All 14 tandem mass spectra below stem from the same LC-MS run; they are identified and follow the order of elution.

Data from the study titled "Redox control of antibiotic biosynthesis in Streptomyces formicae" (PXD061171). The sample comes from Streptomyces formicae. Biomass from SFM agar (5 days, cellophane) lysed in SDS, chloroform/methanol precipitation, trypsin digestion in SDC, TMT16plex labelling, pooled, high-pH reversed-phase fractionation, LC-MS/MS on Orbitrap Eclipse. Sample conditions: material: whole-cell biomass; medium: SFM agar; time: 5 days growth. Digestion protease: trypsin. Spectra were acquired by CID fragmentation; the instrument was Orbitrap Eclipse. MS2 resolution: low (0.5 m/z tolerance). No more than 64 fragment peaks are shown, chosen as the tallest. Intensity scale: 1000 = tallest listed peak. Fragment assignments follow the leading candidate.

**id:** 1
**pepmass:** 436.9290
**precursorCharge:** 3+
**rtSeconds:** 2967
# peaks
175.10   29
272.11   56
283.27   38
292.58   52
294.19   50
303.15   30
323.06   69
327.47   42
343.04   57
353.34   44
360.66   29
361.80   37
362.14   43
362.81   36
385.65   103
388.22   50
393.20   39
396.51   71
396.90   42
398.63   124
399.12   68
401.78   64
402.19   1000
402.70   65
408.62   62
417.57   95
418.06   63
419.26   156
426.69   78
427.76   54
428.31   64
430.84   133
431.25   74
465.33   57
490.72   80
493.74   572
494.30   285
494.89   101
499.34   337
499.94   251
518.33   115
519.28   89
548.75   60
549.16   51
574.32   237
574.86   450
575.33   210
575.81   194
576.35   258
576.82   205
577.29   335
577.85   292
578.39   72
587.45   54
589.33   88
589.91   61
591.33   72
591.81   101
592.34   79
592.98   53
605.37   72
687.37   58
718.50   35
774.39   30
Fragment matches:
175.10	y1
272.11	y2
428.31	y3
591.33	y4
419.26	b1
518.33	b2
605.37	b3
718.50	b4
574.32	y4-NH3
577.29	a3
Best hit: (tmtpro)-NVSLYRPR [very high]
Theoretical neutral mass: 1307.7635 Da | Bond coverage: 7 of 7 | Protein match: DUF4185 domain-containing protein (KY5_6911c, A0A291QJM7) | Taxon: Streptomyces formicae | Observed mass: 1307.765 Da

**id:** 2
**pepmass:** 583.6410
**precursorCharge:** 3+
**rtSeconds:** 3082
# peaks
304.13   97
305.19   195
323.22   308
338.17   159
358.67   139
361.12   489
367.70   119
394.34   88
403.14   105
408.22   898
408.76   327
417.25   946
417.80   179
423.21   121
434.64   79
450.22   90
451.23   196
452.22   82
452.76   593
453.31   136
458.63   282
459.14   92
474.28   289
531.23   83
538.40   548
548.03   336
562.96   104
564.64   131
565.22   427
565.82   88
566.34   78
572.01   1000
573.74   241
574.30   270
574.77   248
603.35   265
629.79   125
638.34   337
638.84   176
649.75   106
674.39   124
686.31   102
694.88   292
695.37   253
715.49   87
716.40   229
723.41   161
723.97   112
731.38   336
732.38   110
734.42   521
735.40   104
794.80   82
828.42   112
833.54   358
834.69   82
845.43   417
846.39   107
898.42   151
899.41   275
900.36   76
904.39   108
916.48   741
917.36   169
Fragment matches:
304.13	y2
361.12	y3
474.28	y4
603.35	y5
674.39	y6
731.38	y7
845.43	y8
423.21	y8²⁺
916.48	y9
734.42	b4
833.54	b5
538.40	b8²⁺
573.74	b9²⁺
638.34	b10²⁺
694.88	b11²⁺
723.41	b12²⁺
716.40	b4-H2O
732.38	y7 13C
735.40	b4 13C
834.69	b5 13C
846.39	y8 13C
917.36	y9 13C
Best hit: (tmtpro)-VDNTVANGAEIGER [very high]
Theoretical neutral mass: 1747.9025 Da | Bond coverage: 9 of 13 | Protein match: Bifunctional protein GlmU (glmU, A0A291Q9N7) | Taxon: Streptomyces formicae | Observed mass: 1747.901 Da

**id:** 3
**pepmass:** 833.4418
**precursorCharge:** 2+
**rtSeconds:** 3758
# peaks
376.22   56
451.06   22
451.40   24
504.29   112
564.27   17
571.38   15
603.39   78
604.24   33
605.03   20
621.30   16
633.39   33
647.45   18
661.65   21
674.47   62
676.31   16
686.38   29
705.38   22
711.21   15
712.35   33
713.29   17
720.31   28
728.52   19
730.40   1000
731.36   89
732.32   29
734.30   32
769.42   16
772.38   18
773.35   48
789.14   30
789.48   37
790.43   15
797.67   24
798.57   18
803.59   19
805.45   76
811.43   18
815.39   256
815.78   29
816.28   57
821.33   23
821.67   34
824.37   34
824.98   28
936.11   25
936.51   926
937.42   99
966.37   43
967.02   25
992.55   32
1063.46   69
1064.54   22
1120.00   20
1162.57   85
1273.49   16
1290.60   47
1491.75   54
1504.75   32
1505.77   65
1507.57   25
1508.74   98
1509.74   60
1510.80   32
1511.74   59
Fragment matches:
633.39	y5
730.40	y6
992.55	y8
1063.46	y9
1290.60	y11
376.22	b1
603.39	b3
674.47	b4
821.33	b5
936.51	b6
1491.75	b11
712.35	y6-H2O
504.29	y4 or b2
1162.57	y10 or b8
604.24	b3 13C
731.36	y6 13C
937.42	b6 13C
1064.54	y9 13C
Best hit: (tmtpro)-AQVAFDPETVER [very high]
Theoretical neutral mass: 1664.8694 Da | Bond coverage: 7 of 11 | Protein match: VWFA domain-containing protein (KY5_2877c, A0A291Q8T5) | Taxon: Streptomyces formicae | Observed mass: 1664.869 Da

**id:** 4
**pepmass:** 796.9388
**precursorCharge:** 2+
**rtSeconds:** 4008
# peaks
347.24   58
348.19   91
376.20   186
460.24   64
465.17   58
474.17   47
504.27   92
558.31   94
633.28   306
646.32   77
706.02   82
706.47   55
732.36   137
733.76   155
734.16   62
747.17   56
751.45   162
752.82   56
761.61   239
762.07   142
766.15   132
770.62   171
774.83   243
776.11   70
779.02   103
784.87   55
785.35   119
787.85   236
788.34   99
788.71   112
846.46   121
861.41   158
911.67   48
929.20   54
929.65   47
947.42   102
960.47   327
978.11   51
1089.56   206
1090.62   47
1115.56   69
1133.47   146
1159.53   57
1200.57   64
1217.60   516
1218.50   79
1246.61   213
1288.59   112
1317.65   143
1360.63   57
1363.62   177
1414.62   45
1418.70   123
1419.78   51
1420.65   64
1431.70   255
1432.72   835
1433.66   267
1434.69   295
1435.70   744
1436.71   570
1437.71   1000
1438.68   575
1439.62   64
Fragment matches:
347.24	y3
460.24	y4
646.32	y5
861.41	y7
960.47	y8
1089.56	y9
1217.60	y10
376.20	b1
504.27	b2
633.28	b3
732.36	b4
846.46	b5
947.42	b6
1133.47	b7
1246.61	b8
1317.65	b9
1418.70	b10
1200.57	y10-NH3
1115.56	b7-H2O
348.19	a1
787.85	prec-H2O²⁺
1090.62	y9 13C
1218.50	y10 13C
1419.78	b10 13C
Best hit: (tmtpro)-AQEVNTWIATR [very high]
Theoretical neutral mass: 1591.8643 Da | Bond coverage: 10 of 10 | Protein match: Transcriptional regulator, ArsR family (KY5_3076, A0A291Q9I3) | Taxon: Streptomyces formicae | Observed mass: 1591.863 Da

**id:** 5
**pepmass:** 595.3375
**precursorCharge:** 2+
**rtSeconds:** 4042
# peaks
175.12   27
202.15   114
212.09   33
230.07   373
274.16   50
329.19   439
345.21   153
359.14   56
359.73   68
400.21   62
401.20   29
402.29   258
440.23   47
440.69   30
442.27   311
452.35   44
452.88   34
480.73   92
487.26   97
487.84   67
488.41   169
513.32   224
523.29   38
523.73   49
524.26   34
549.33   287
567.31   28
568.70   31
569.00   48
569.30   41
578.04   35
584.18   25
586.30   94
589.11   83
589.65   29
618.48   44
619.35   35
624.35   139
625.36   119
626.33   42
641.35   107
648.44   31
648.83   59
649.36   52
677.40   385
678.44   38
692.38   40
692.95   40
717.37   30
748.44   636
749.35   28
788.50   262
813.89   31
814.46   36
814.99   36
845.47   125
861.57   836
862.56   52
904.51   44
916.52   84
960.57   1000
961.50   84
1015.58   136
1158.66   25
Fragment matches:
175.12	y1
329.19	y3
442.27	y4
641.35	y6
452.35	b1
549.33	b2
748.44	b4
861.57	b5
1015.58	b7
624.35	y6-NH3
586.30	prec-H2O²⁺
749.35	b4 13C
862.56	b5 13C
Best hit: (tmtpro)-M(ox)PAQLGPR [high]
Theoretical neutral mass: 1188.6610 Da | Bond coverage: 5 of 7 | Protein match: Integral membrane protein (KY5_7832, A0A291QLY3) | Taxon: Streptomyces formicae | Observed mass: 1188.660 Da

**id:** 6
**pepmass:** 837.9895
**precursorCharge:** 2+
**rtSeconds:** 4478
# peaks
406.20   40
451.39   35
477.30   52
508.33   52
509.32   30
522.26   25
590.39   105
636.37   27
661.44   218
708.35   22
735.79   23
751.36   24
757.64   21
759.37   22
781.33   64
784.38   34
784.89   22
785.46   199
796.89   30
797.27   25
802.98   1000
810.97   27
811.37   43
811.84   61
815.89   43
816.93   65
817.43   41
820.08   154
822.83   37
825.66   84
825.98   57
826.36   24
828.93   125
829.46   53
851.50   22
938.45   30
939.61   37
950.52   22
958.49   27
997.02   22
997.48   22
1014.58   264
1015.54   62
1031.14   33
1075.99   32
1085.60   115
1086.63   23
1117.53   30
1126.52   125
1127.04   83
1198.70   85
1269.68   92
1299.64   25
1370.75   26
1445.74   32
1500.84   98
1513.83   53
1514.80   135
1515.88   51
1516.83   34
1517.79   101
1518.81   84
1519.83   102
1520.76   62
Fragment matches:
759.37	y7
1014.58	y10
1085.60	y11
1198.70	y12
1269.68	y13
406.20	b1
477.30	b2
590.39	b3
661.44	b4
1500.84	b13
828.93	prec-H2O²⁺
1086.63	y11 13C
Best hit: (tmtpro)-TALAPASVTGLVDR [very high]
Theoretical neutral mass: 1673.9637 Da | Bond coverage: 6 of 13 | Protein match: Transcriptional regulator, MarR family (KY5_1990, A0A291Q638) | Taxon: Streptomyces formicae | Observed mass: 1673.964 Da

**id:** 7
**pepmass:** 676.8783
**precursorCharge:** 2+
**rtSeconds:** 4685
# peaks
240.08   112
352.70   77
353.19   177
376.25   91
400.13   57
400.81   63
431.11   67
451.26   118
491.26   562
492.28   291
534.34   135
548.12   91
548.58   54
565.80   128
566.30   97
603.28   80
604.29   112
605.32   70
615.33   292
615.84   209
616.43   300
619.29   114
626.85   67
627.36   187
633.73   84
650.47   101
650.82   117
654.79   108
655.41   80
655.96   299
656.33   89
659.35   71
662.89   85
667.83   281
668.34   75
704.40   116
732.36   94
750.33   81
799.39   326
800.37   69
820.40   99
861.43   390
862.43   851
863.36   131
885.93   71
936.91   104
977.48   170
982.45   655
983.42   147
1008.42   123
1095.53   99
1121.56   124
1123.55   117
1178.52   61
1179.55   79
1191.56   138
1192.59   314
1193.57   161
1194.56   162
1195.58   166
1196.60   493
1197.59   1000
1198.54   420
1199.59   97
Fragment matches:
492.28	y4
862.43	y8
977.48	y9
376.25	b1
491.26	b2
619.29	b4
732.36	b5
861.43	b6
1008.42	b7
1121.56	b8
1178.52	b9
603.28	y5-H2O
604.29	y5-NH3
704.40	a5
667.83	prec-H2O²⁺
863.36	y8 13C
Best hit: (tmtpro)-ADGALEFLGR [very high]
Theoretical neutral mass: 1351.7421 Da | Bond coverage: 8 of 9 | Protein match: Carrier domain-containing protein (KY5_2298c, A0A291Q723) | Taxon: Streptomyces formicae | Observed mass: 1351.742 Da

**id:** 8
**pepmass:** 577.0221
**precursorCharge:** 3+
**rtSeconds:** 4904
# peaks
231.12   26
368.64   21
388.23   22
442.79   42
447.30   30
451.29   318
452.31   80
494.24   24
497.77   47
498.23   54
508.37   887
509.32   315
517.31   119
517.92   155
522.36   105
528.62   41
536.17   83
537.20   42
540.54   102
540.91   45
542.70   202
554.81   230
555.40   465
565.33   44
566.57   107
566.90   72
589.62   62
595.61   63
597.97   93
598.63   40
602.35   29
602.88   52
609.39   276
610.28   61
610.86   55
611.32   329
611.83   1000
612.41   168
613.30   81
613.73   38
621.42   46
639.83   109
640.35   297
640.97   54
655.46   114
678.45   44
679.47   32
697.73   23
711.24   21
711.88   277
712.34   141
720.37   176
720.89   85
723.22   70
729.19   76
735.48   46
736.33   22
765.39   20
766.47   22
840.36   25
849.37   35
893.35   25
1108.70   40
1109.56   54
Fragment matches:
451.29	y1
508.37	y2
621.42	y3
678.45	y4
735.48	y5
765.39	b4
447.30	b6²⁺
497.77	b7²⁺
1108.70	b9
554.81	b9²⁺
611.83	b10²⁺
640.35	b11²⁺
517.31	b8-H2O²⁺
452.31	y1 13C
509.32	y2 13C
736.33	y5 13C
Best hit: (tmtpro)-LTVFGATGGIGK(tmtpro) [high]
Theoretical neutral mass: 1728.0431 Da | Bond coverage: 7 of 11 | Protein match: Flavin reductase (KY5_4774c, A0A291QDU5) | Taxon: Streptomyces formicae | Observed mass: 1728.044 Da

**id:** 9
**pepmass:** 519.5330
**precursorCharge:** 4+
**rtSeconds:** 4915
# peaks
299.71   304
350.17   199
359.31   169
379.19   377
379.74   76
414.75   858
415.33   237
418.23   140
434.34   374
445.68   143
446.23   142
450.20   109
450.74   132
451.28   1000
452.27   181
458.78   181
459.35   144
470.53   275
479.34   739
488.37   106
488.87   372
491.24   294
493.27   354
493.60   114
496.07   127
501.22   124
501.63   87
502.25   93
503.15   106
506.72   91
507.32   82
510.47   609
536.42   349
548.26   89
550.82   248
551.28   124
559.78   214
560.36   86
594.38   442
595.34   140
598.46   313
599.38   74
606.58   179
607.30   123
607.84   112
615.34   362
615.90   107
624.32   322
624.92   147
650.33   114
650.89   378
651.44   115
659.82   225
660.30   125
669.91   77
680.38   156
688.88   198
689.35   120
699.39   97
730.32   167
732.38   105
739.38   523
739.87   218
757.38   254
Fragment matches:
451.28	y1
598.46	y2
699.39	y3
559.78	y7²⁺
624.32	y8²⁺
659.82	y9²⁺
594.38	b3
757.38	b4
479.34	b6²⁺
607.30	b9²⁺
688.88	b10²⁺
739.38	b11²⁺
595.34	b3 13C
599.38	y2 13C
Best hit: (tmtpro)-FAAYAEAQGYTFK(tmtpro) [very high]
Theoretical neutral mass: 2074.1021 Da | Bond coverage: 8 of 12 | Protein match: Secreted tripeptidyl aminopeptidase (KY5_2903c, A0A291Q868) | Taxon: Streptomyces formicae | Observed mass: 2074.103 Da

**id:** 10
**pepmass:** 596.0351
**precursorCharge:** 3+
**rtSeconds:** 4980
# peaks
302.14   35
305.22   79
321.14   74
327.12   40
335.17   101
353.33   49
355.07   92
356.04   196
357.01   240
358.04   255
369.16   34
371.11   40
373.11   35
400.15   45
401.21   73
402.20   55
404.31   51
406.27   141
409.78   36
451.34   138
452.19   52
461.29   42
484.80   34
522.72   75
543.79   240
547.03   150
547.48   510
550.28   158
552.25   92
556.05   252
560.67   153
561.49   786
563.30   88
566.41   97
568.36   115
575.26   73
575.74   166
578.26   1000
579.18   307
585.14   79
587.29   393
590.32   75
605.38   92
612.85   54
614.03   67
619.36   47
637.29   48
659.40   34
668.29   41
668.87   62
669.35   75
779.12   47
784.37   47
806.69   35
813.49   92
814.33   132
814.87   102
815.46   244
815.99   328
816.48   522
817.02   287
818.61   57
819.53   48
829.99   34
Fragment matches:
451.34	y1
550.28	y2
637.29	y3
784.37	y4
484.80	y6²⁺
461.29	b1
818.61	b4
575.74	b7²⁺
566.41	b7-H2O²⁺
452.19	y1 13C
Best hit: (tmtpro)-RMLIPSFSVK(tmtpro) [high]
Theoretical neutral mass: 1785.0832 Da | Bond coverage: 6 of 9 | Protein match: Putative cytochrome P450 (KY5_6369c, A0A291QIN3) | Taxon: Streptomyces formicae | Observed mass: 1785.083 Da

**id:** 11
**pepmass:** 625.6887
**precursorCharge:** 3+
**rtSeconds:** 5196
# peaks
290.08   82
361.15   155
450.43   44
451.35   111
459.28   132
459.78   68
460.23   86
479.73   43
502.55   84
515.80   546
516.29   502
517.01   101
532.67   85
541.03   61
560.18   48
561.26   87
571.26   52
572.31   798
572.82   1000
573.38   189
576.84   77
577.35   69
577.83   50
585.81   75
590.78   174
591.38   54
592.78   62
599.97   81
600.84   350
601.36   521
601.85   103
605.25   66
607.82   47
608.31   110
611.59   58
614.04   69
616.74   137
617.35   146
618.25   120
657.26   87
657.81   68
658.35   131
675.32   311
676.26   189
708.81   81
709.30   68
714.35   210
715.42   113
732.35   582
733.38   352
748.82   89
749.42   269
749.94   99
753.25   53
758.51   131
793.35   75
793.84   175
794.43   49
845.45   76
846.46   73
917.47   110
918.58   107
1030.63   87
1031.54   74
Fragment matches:
290.08	y2
361.15	y3
460.23	y4
561.26	y5
618.25	y6
675.32	y7
732.35	y8
845.45	y9
479.73	y10²⁺
917.47	b6
1030.63	b7
515.80	b7²⁺
572.82	b8²⁺
601.36	b9²⁺
657.81	b11²⁺
793.35	b14²⁺
657.26	y7-H2O
714.35	y8-H2O
715.42	y8-H2O 13C
733.38	y8 13C
Best hit: (tmtpro)-VLDGVELIGGGTVADR [very high]
Theoretical neutral mass: 1874.0434 Da | Bond coverage: 9 of 15 | Protein match: Catalyzes the cleavage of p-aminobenzoyl-glutamate to p-aminobenzoate and glutamate, subunit A (KY5_0868, A0A291Q315) | Taxon: Streptomyces formicae | Observed mass: 1874.044 Da

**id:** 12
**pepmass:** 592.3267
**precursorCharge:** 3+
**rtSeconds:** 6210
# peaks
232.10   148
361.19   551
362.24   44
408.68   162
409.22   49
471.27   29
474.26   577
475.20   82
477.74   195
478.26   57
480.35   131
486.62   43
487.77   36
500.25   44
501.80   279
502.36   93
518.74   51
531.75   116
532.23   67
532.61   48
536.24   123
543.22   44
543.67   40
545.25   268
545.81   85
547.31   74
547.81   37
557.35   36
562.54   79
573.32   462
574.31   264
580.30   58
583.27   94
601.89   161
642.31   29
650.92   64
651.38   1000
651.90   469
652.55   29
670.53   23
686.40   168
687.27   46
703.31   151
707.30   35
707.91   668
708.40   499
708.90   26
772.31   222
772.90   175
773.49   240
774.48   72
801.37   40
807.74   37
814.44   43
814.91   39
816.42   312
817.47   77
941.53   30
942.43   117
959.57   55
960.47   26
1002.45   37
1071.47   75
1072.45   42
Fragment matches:
232.10	y2
361.19	y3
474.26	y4
573.32	y5
686.40	y6
773.49	y7
959.57	y8
480.35	y8²⁺
707.30	y12²⁺
703.31	b4
816.42	b5
408.68	b5²⁺
1002.45	b6
501.80	b6²⁺
545.25	b7²⁺
601.89	b8²⁺
651.38	b9²⁺
708.40	b10²⁺
772.31	b11²⁺
941.53	y8-H2O
536.24	b7-H2O²⁺
642.31	b9-H2O²⁺
475.20	y4 13C
687.27	y6 13C
774.48	y7 13C
817.47	b5 13C
960.47	y8 13C
Best hit: (tmtpro)-GPEDLWSLVLEGR [very high]
Theoretical neutral mass: 1773.9586 Da | Bond coverage: 9 of 12 | Protein match: Malonyl CoA-acyl carrier protein transacylase (KY5_7334, A0A291QLB3) | Taxon: Streptomyces formicae | Observed mass: 1773.958 Da

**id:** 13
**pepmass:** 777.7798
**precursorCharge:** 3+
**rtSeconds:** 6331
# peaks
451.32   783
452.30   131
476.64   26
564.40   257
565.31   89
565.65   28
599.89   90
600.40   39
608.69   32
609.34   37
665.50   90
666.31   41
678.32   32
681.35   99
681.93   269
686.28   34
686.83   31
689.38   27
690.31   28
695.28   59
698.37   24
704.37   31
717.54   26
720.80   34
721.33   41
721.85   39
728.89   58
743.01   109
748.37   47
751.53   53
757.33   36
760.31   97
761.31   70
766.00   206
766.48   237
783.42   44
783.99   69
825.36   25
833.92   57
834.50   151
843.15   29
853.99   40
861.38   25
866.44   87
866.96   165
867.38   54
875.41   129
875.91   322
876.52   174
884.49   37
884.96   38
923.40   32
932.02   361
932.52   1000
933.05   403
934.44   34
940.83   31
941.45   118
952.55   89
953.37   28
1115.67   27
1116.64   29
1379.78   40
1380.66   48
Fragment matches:
451.32	y1
564.40	y2
665.50	y3
766.48	y4
952.55	y5
1379.78	b9
783.42	b10²⁺
833.92	b11²⁺
941.45	b13²⁺
681.35	b9-H2O²⁺
875.91	b12-H2O²⁺
932.02	b13-H2O²⁺
599.89	b8-H2O²⁺ or y7-H2O²⁺
452.30	y1 13C
565.31	y2 13C
666.31	y3 13C
953.37	y5 13C
Best hit: (tmtpro)-IELTPWATYWTTLK(tmtpro) [very high]
Theoretical neutral mass: 2330.3172 Da | Bond coverage: 5 of 13 | Protein match: N-Acetyl-D-glucosamine ABC transport system, sugar-binding protein (KY5_7287, A0A291QLI1) | Taxon: Streptomyces formicae | Observed mass: 2330.318 Da

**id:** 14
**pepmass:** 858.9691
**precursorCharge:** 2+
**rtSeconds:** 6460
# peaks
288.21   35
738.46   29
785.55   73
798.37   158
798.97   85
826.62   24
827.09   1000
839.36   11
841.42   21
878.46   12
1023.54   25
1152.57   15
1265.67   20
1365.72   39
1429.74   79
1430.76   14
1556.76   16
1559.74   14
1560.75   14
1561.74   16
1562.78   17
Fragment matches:
288.21	y2
1023.54	y9
1152.57	y10
1265.67	y11
878.46	b5
1429.74	b10
1430.76	b10 13C
Best hit: (tmtpro)-M(ox)IEALFAAFDLR [high]
Theoretical neutral mass: 1715.9241 Da | Bond coverage: 5 of 11 | Protein match: Dihydrofolate synthase/folylpolyglutamate synthase (KY5_2728c, A0A291Q898) | Taxon: Streptomyces formicae | Observed mass: 1715.924 Da